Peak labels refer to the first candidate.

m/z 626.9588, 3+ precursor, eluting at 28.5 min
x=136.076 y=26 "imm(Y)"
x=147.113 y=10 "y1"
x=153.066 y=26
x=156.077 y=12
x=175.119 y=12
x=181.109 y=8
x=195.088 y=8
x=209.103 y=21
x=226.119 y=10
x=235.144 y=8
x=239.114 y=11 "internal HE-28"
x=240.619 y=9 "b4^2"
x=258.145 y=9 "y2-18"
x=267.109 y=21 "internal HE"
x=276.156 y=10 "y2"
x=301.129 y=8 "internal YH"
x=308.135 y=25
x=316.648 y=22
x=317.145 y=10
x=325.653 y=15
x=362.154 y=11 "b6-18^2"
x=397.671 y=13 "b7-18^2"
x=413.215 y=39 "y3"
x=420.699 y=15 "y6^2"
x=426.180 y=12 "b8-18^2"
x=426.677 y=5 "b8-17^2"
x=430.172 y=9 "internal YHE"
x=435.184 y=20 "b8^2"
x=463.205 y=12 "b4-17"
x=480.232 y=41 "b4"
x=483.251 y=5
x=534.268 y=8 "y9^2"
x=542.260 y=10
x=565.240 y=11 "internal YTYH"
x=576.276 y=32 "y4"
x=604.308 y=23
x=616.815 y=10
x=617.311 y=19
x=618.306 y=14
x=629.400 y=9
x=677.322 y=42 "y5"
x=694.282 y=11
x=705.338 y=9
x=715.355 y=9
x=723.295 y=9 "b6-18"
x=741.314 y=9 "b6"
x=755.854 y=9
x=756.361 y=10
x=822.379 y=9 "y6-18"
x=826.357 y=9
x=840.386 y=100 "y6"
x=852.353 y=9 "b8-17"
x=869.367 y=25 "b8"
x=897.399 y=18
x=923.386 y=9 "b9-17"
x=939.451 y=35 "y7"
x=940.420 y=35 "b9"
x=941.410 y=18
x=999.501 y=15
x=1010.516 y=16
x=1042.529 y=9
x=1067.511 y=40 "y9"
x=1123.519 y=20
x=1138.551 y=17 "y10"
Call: [+43.0058]-HGKNC[+57.0215]TAGAVYTYHEK (0.98)
Modified residues: carbamylation on the N-terminus and carbamidomethylation on C5
Formula: C80H119N25O26S
Precursor error: +3.6 ppm
Explained intensity: 61%
Cleavages seen: 11 of 15
Protein match: Nitric oxide synthase-interacting protein (NOSIP, Q9Y314)
Protein positions: 4-19
Organism: Homo sapiens
Neutral mass: 1877.855 Da
Order taken from the database: H1-N4, C5-T6

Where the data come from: Organism(s): Homo sapiens. Enzyme used for proteolysis: trypsin. Fragmentation by HCD.